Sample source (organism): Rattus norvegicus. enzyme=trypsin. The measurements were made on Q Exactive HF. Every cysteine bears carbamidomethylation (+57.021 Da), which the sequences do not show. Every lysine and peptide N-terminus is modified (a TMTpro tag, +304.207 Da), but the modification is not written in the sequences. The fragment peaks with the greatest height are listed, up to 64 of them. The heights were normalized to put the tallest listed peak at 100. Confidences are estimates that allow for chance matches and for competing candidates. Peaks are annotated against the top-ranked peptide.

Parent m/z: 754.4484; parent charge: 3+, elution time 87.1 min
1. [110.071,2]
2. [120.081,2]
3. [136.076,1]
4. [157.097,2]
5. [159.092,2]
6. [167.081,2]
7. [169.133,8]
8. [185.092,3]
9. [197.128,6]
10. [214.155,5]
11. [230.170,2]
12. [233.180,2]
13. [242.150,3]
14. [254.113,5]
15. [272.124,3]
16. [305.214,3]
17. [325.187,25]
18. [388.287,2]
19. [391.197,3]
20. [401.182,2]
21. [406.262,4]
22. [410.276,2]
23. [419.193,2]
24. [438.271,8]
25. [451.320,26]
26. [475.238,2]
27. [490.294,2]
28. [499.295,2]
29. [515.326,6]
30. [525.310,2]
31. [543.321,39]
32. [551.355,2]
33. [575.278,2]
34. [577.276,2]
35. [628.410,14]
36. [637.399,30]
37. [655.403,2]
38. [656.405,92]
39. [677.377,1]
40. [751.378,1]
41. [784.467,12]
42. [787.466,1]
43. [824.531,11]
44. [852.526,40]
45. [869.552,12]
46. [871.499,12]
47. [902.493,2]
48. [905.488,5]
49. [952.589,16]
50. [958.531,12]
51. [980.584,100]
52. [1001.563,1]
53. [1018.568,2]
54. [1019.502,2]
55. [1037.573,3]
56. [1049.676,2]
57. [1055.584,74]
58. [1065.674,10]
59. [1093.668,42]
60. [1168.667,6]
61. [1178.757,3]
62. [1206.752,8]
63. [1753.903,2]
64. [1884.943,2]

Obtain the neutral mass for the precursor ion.
2260.323 Da, obtained as 3 × (m/z − 1.00728).

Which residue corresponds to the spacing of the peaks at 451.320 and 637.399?
Peak-to-peak difference 186.079; matches tryptophan (W), residue mass 186.079.

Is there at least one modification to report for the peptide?
No.

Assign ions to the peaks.
y1 (451.320); y2 (637.399); y3 (784.467); y4 (871.499); y5 (958.531); y6 (1055.584); y7 (1168.667); b1 (406.262); b2 (543.321); b3 (656.405); b5 (852.526); b6 (980.584); b7 (1093.668); b8 (1206.752); y6-H2O (1037.573); b2-H2O (525.310); a2 (515.326); a3 (628.410); a5 (824.531); a6 (952.589); a7 (1065.674); a8 (1178.757); internal PS-CO (157.097); internal PS-H2O (167.081); internal PV-CO (169.133); internal PS (185.092); internal PV (197.128); internal QL-CO (214.155); internal QL (242.150); internal PSS-H2O (254.113); internal PSS (272.124); internal PVQ (325.187); internal PSSF (419.193); internal LPVQ (438.271); internal PVQLL (551.355); H immonium (110.071); F immonium (120.081); W immonium (159.092); intact tag (305.214)

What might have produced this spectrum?
THLPVQLLPSSFWK (almost certain)